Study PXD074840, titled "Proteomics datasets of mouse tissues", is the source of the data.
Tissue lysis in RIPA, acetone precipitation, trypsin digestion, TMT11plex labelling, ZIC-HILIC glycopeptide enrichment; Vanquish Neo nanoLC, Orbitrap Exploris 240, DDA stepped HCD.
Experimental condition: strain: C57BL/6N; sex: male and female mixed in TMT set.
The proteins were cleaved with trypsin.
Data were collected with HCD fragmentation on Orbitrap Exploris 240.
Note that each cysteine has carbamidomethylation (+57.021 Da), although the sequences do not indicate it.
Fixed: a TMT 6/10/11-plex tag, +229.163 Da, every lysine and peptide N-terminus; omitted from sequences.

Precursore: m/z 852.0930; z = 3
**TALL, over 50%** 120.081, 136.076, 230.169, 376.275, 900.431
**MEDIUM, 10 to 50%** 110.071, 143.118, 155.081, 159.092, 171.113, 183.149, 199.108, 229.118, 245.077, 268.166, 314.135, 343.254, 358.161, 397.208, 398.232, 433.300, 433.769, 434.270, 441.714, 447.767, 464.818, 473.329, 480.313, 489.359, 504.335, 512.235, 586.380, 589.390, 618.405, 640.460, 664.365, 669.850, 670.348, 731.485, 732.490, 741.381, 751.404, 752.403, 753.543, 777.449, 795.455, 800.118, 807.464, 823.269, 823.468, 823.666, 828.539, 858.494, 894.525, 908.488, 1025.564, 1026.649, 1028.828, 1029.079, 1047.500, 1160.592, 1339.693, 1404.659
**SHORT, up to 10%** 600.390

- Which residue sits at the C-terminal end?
  K, lysine.

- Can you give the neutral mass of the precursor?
  Multiplying (m/z − 1.00728) by 3 gives a neutral mass of 2553.257 Da.

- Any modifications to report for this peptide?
  No reportable modification.

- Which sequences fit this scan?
  YYGGTEFIDELEMLCQK
Confidence: very high, 99%

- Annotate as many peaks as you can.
  120.081	imm(F)
136.076	imm(Y)
230.169	cleaved tag
358.161	internal IDE
376.275	y1
504.335	y2
664.365	y3
670.348	b4
777.449	y4
900.431	b6
908.488	y5
1047.500	b7
1160.592	b8
1404.659	b10

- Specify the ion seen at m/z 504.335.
  That's y2 at m/z 504.335, in other words the last 2 residues (QK), charge 1+.

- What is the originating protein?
  Serine hydroxymethyltransferase, cytosolic (Shmt1, P50431), residues 76 to 92.